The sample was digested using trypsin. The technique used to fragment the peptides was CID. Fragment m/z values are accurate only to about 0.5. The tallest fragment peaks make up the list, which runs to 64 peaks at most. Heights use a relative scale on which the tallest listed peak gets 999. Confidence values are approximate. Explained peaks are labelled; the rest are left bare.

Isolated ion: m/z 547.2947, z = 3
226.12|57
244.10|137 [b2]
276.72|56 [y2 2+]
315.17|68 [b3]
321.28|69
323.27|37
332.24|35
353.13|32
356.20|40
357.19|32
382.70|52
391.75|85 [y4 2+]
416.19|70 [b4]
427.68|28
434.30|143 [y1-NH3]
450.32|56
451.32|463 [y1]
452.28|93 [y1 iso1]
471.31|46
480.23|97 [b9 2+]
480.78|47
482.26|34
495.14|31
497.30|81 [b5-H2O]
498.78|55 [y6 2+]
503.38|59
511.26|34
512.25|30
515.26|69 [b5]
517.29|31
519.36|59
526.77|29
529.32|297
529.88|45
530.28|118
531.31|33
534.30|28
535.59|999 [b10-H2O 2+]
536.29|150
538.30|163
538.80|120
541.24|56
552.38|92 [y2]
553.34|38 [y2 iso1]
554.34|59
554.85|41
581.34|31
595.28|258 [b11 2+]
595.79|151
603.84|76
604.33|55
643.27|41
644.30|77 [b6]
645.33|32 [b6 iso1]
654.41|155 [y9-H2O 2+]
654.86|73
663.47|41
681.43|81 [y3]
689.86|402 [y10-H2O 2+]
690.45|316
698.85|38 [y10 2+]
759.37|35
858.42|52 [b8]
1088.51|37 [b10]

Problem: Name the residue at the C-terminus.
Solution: K, lysine.

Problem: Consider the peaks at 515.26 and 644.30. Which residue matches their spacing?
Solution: Gap of 129.04 observed, consistent with residue mass 129.04 for glutamate (E).

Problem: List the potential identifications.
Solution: NEATVETLTETK[TMTpro] - almost certain

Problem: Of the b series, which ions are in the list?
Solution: b2, b3, b4, b5, b6, b8, b9, b10 and b11.

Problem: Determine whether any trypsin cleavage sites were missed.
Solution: The peptide contains none.

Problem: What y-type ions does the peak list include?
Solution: y1, y2, y3, y4, y6 and y10.

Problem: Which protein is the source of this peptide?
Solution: ATP-dependent RNA helicase DDX24 (DDX24, Q9GZR7), residues 556 to 567.